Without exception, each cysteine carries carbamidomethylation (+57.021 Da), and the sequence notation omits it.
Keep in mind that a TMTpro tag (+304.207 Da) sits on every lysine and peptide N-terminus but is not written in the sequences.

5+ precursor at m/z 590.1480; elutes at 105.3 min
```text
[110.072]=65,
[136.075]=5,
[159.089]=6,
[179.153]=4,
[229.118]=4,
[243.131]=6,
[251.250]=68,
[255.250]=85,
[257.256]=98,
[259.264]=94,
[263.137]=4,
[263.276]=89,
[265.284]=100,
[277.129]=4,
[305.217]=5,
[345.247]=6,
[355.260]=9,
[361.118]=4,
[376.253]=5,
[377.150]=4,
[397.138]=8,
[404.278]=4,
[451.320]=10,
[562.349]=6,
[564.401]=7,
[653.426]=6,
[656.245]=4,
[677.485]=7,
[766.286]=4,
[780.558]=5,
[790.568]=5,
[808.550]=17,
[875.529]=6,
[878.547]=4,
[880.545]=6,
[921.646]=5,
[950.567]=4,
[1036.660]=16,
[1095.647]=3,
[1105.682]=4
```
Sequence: AKLDSLQDTGMNHHLLLK
Confidence: 99%
Chemical formula: C112[13C]21H223N29[15N]6O36S
Monoisotopic mass: 2945.6942 Da
Precursor error: +3.2 ppm
Matched intensity: 18%
Cleavages seen: 8 of 17
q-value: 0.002
Residues whose order the peaks leave open: L3-D4, L6-H14
Peak labels:
110.072 Imm-H
376.253 b1+
451.320 y1+
562.349 b5++
564.401 y2+
677.485 y3+
780.558 a2+
790.568 y4+
808.550 b2+
1036.660 b4+
1105.682 b5-H2O+

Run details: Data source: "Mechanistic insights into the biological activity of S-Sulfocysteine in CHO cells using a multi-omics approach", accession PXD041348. organism=Cricetulus griseus. Sample conditions: run type: fraction series; strain: CHO-K1 GS; material: cells; extract: tryptic peptides, high pH reversed-phase fraction; fraction: fraction 4. The enzyme used for digestion was trypsin. Source instrument: timsTOF Pro.